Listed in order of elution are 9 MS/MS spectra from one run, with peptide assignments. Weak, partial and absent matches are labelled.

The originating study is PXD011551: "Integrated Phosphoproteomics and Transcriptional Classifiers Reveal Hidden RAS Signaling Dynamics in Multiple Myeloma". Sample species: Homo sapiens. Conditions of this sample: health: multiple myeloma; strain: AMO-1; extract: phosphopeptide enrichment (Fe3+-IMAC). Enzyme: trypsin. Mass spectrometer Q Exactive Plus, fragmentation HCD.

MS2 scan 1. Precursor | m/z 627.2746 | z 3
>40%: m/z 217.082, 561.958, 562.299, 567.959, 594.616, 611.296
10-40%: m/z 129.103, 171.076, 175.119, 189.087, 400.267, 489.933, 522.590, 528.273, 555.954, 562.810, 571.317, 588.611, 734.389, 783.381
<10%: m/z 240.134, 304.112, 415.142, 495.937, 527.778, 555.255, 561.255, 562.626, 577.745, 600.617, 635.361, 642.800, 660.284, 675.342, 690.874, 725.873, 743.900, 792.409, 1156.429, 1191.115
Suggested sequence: TDSEKPFRGS(+79.97)QS(+79.97)PKR [probable]
Molecular formula: C72H120N24O31P2
Bond coverage: 5 of 14
From protein: Thyroid hormone receptor-associated protein 3 (THRAP3, Q9Y2W1)
Stretches of unproven order: T1-D2, E4-K5, P6-S12, P13-K14
Fragment assignments:
175.119 → y1+
189.087 → a2+
217.082 → b2+
304.112 → b3+
400.267 → y3+
415.142 → b4-H2O+
561.255 → b5+
594.616 → precursor-H3PO4+++
611.296 → y10-H3PO4++
660.284 → y10++
675.342 → y11-H3PO4++
783.381 → y13-H3PO4++

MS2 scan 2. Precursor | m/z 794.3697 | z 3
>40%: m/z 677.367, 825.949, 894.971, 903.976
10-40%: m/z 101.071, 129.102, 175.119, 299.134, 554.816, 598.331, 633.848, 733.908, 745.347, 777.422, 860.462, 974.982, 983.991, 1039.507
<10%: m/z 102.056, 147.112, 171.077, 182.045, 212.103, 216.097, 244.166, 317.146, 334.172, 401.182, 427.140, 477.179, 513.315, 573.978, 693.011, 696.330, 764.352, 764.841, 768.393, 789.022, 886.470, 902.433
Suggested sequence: TSQC(+57.02)SS(+79.97)PSLSASPGSPTRPQIR [confident]
Molecular formula: C93H158N31O38PS
Bond coverage: 11 of 21
From protein: Zinc finger E-box-binding homeobox 1 (ZEB1, P37275)
Stretches of unproven order: T1-Q3, S5-S6, P13-R18, P19-I21
Fragment assignments:
101.071 → Imm-Q
171.077 → b2-H2O+
175.119 → y1+
216.097 → internal SQ
299.134 → b3-H2O+
317.146 → b3+
477.179 → b4+
513.315 → y4+
554.816 → y10++
598.331 → y11++
633.848 → y12++
677.367 → y13++
733.908 → y14++
777.422 → y15++
825.949 → y16++
860.462 → y17-H3PO4++
903.976 → y18-H3PO4++
983.991 → y19-H3PO4++

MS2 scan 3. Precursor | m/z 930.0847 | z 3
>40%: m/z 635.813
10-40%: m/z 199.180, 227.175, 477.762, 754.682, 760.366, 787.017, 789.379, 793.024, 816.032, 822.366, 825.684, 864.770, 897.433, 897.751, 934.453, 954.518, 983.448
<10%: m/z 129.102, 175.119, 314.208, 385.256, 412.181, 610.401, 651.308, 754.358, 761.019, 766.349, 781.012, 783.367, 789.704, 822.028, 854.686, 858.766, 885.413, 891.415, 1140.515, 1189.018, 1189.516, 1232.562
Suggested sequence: IISPGSST(+79.97)PSSTRS(+79.97)PPPGRDESYPR [possible] / IISPGS(+79.97)STPSSTRS(+79.97)PPPGRDESYPR [unlikely] / IISPGSS(+79.97)TPSSTRS(+79.97)PPPGRDESYPR [unlikely] / IISPGSST(+79.97)PSS(+79.97)TRSPPPGRDESYPR [unlikely]
The fragments leave the site open.
Fragment assignments for the first candidate:
175.119 → y1+
199.180 → a2+
227.175 → b2+
314.208 → b3+
635.813 → y11++
651.308 → y5+
766.349 → y6+
825.684 → y22+++
891.415 → y15++
897.433 → precursor-H3PO4+++
934.453 → y17-H3PO4++
983.448 → y17++
1140.515 → y21-H3PO4++
1189.018 → y22-H3PO4++
1189.516 → y21++
1232.562 → y23-H3PO4++

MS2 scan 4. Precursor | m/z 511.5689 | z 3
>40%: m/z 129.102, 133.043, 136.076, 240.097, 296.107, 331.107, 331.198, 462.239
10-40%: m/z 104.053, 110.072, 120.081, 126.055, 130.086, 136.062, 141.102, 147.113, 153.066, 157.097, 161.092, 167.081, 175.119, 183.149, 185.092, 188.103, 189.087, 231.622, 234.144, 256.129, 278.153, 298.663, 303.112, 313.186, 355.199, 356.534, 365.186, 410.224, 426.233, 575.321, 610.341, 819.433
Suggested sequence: M(+15.99)S(+79.97)PSKSPFLPSMK [likely] / M(+15.99)SPSKS(+79.97)PFLPSMK [unlikely] / M(+15.99)SPS(+79.97)KSPFLPSMK [unlikely]
The fragments leave the site open.
From protein: AT-rich interactive domain-containing protein 1B (ARID1B, Q8NFD5)
Fragment assignments for the first candidate:
104.053 → Imm-M
120.081 → Imm-F
129.102 → y1-H2O+
130.086 → y1-NH3+
147.113 → y1+
231.622 → y4++
278.153 → y2+
313.186 → internal PSK
365.186 → y3+
410.224 → y7++
462.239 → y4+
575.321 → y5+
819.433 → y7+

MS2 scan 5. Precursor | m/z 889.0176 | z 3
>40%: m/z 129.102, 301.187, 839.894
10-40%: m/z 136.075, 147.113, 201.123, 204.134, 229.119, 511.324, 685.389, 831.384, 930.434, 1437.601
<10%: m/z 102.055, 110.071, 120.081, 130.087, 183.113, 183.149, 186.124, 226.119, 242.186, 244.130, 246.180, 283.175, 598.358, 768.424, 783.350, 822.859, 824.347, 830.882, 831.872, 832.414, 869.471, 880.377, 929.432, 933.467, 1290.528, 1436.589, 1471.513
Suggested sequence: LDSSEMDHS(+79.97)ENEDYTM(+15.99)SSPLPGK [unlikely] / LDSS(+79.97)EMDHSENEDYTM(+15.99)SSPLPGK [unlikely] / LDS(+79.97)SEMDHSENEDYTM(+15.99)SSPLPGK [unlikely]
The fragments leave the site open.
From protein: Sister chromatid cohesion protein PDS5 homolog B (PDS5B, Q9NTI5)
Fragment assignments for the first candidate:
102.055 → Imm-E
110.071 → Imm-H
129.102 → y1-H2O+
130.087 → y1-NH3+
136.075 → Imm-Y
147.113 → y1+
186.124 → y2-H2O+
201.123 → a2+
204.134 → y2+
229.119 → b2+
283.175 → y3-H2O+
301.187 → y3+
511.324 → y5+
598.358 → y6+
685.389 → y7+
768.424 → y8-CH4SO+
783.350 → y14-H2O++
869.471 → y9-CH4SO+
933.467 → y9+

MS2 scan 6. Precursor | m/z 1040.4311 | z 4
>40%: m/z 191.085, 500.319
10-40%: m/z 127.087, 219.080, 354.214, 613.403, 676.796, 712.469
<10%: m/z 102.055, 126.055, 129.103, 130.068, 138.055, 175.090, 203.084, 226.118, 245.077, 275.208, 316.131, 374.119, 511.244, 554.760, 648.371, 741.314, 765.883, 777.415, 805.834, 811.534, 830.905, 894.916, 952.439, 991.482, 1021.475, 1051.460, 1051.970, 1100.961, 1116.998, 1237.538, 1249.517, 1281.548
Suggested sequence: M(+15.99)APPPKEVEEDSEDEEMS(+79.97)EDEEDDSSGEEVVIPQKK [likely] / M(+15.99)APPPKEVEEDS(+79.97)EDEEMSEDEEDDSSGEEVVIPQKK [unlikely]
The fragments leave the site open.
Fragment assignments for the first candidate:
102.055 → Imm-E
129.103 → y1-H2O+
191.085 → a2+
219.080 → b2+
226.118 → internal PQ
245.077 → internal ED
275.208 → y2+
316.131 → b3+
354.214 → internal PQK
374.119 → internal EED
500.319 → y4+
613.403 → y5+
648.371 → internal PPPKEV
712.469 → y6+
765.883 → y14++
811.534 → y7+
894.916 → y16++
952.439 → y17++
1051.460 → y19-H3PO4++
1051.970 → y19-H3PO4++ isotope
1116.998 → y20-H3PO4++
1249.517 → y32+++

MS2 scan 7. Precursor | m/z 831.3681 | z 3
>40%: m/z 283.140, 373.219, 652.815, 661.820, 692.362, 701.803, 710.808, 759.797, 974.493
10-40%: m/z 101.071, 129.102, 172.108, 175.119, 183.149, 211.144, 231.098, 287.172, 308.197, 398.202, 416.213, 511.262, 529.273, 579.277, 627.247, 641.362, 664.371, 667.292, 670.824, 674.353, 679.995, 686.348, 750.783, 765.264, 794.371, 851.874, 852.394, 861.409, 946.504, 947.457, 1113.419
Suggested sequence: TGKEYIPGQPPLSQS(+79.97)SDSS(+79.97)PTR [unlikely] / TGKEYIPGQPPLS(+79.97)QSSDSS(+79.97)PTR [unlikely] / TGKEYIPGQPPLSQSS(+79.97)DSS(+79.97)PTR [unlikely] / TGKEYIPGQPPLSQS(+79.97)SDS(+79.97)SPTR [unlikely]
The fragments leave the site open.
Fragment assignments for the first candidate:
101.071 → Imm-Q
175.119 → y1+
183.149 → internal IP-CO
211.144 → internal IP
283.140 → internal PGQ
287.172 → b3+
308.197 → internal PPL
373.219 → y3+
398.202 → b4-H2O+
416.213 → b4+
529.273 → y5-H3PO4+
579.277 → b5+
627.247 → y5+
674.353 → b6-H2O+
692.362 → b6+
710.808 → y13-H3PO4++
759.797 → y13++
851.874 → y16-H3PO4++
946.504 → a9+
974.493 → b9+
1113.419 → y10-H3PO4+

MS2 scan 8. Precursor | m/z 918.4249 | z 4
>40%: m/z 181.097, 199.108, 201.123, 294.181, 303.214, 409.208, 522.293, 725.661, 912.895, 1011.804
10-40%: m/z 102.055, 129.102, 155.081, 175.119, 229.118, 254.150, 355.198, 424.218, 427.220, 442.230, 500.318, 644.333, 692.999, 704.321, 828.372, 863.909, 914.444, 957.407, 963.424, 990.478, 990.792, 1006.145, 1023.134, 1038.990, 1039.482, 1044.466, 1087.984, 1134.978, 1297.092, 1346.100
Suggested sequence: DLPTIPGVTSPSSDEPPM(+15.99)EASQSHLRNS(+79.97)PEDKR [possible] / DLPTIPGVTSPSSDEPPM(+15.99)EAS(+79.97)QSHLRNSPEDKR [unlikely] / DLPTIPGVTSPSSDEPPM(+15.99)EASQS(+79.97)HLRNSPEDKR [unlikely]
The fragments leave the site open.
From protein: Eukaryotic translation initiation factor 4E-binding protein 1 (EIF4EBP1, Q13541)
Fragment assignments for the first candidate:
102.055 → Imm-E
155.081 → internal PG
175.119 → y1+
181.097 → internal PT-H2O
199.108 → internal PT
201.123 → a2+
229.118 → b2+
254.150 → internal PGV
303.214 → y2+
355.198 → internal PGVT
409.208 → b4-H2O+
427.220 → b4+
442.230 → internal PGVTS
522.293 → b5-H2O+
644.333 → y5+
725.661 → y18+++
990.478 → y17-H3PO4++
1038.990 → y18-H3PO4++
1044.466 → y28+++
1087.984 → y18++

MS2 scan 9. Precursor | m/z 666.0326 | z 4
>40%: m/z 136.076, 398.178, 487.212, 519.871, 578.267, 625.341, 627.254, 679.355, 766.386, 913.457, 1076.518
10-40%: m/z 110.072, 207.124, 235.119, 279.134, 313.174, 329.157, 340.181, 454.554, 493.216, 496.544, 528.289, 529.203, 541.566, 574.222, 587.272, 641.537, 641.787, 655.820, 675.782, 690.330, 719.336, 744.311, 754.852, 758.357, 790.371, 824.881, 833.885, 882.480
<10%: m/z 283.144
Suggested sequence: GRDS(+79.97)PYQSRGS(+79.97)PHYFSPFRPY [likely] / GRDS(+79.97)PYQS(+79.97)RGSPHYFSPFRPY [unlikely] / GRDS(+79.97)PY(+79.97)QSRGSPHYFSPFRPY [unlikely]
The fragments leave the site open.
From protein: Serine/arginine-rich splicing factor 9 (SRSF9, Q13242)
Fragment assignments for the first candidate:
110.072 → Imm-H
136.076 → Imm-Y
207.124 → internal PH-CO
235.119 → internal PH
279.134 → y2+
283.144 → y4-NH3++
329.157 → b3+
340.181 → y5++
398.178 → b4-H3PO4+
493.216 → y11+++
529.203 → b13+++
627.254 → b11-H3PO4++
641.537 → precursor-H3PO4++++
641.787 → precursor-H3PO4++++ isotope
655.820 → y10++
675.782 → b12-H3PO4++
679.355 → y5+
690.330 → y11-H3PO4++
744.311 → b13-H3PO4++
766.386 → y6+
913.457 → y7+
1076.518 → y8+